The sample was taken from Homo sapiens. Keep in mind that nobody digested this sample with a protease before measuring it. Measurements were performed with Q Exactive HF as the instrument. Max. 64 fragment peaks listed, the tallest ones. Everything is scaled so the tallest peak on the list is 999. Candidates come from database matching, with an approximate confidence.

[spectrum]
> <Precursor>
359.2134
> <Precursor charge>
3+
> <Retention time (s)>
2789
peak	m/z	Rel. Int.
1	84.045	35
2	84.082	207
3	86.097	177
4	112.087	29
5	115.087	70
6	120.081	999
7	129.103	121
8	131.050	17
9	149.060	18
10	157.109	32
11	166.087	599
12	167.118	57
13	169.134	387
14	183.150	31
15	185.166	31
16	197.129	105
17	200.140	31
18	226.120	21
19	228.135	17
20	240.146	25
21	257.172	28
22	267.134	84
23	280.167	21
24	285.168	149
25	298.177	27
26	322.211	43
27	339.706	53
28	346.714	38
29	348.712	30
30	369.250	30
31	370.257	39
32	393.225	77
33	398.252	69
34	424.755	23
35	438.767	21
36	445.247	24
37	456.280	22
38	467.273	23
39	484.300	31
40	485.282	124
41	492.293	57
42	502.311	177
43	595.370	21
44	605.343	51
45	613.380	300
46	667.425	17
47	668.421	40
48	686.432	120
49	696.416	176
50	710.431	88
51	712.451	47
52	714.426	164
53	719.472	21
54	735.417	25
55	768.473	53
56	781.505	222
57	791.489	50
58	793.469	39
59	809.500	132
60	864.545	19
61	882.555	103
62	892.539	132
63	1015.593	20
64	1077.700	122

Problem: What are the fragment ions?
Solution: immonium Q-NH3 (84.045) | immonium K-NH3 (84.082) | immonium L/I (86.097) | immonium R-NH3 (112.087) | immonium F (120.081) | y1 (166.087) | internal PV-CO (169.134) | internal PV (197.129) | a2 (257.172) | y2 (267.134) | internal PVT-H2O (280.167) | b2 (285.168) | internal PVT (298.177) | b6-H2O^2 (346.714) | a3 (370.257) | b3 (398.252) | y4-H2O (445.247) | b4-H2O (467.273) | b4 (485.282) | b5-H2O (595.370) | b5 (613.380) | b6 (710.431) | a7 (781.505) | b7-H2O (791.489) | b7 (809.500) | b8-H2O (892.539)

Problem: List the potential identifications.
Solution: RQLSKPVTF (99%)

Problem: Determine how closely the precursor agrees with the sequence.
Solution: theoretical_mz=359.2135; error=-0.2 ppm.

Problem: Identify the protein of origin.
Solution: Cytochrome P450 4B1 (CYP4B1, P13584), residues 385 to 393.